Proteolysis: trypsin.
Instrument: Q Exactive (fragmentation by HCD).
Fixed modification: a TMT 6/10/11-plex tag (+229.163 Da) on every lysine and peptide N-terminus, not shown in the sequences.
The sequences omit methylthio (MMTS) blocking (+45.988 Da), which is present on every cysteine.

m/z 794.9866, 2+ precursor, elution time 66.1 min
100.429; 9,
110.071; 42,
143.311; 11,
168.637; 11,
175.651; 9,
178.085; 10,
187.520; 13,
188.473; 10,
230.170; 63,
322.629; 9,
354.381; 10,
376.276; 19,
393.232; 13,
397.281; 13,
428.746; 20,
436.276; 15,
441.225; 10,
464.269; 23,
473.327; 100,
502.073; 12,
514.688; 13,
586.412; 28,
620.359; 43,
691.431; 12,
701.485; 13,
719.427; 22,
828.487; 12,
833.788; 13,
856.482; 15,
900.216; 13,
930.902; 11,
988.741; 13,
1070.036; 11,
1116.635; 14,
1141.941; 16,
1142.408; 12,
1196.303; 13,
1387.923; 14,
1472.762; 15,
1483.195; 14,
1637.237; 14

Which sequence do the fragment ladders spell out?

Precursor m/z 794.9866, charge 2+, neutral mass 1587.959 Da.

y ladder as read from the C-terminus, with water plus a proton (19.018) as the base:
y1 376.276: +357.258 = K(+229.16)
y2 473.327: +97.051 = P
y3 586.412: +113.085 = L/I
Step from the final y ion to the whole peptide (MH+): 1002.55 = a gap, not read here

The b-ion series, read from the N-terminus, with a start of 1.007 (one proton):
b1 393.232: +392.225 = Y with the terminal +229.16
b2 464.269: +71.037 = A
b? 620.359: +156.090 = perhaps R, or G + V (order unknown)
b? 719.427: +99.068 = V
b? 856.482: +137.055 = H
b? 1116.635: +260.153 = perhaps F + L/I (order unknown)
Gap between the last b ion and the whole peptide (MH+, less water): 454.32 = perhaps K(+229.16) + P (order unknown)

Across the two ladders, b 856.482 to the complement of y 586.412: 147.08 = F

These singly charged ions give only part of the sequence: YA[156.090]VHFLPK. L is written for L/I.

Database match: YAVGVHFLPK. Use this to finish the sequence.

The gap of 156.090 is VG, calculated 156.090.
Total: 1587.954 Da calculated, 1587.959 Da from the precursor.

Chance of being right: 99%
Ions assigned:
y(1)	376.276
y(2)	473.327
y(3)	586.412
b(1)	393.232
b(2)	464.269
b(4)	620.359
b(5)	719.427
b(6)	856.482
b(6)²⁺	428.746
b(8)	1116.635
a(2)	436.276
a(5)	691.431
a(6)	828.487
int(GVHF)	441.225
Imm-H	110.071
tag ion	230.170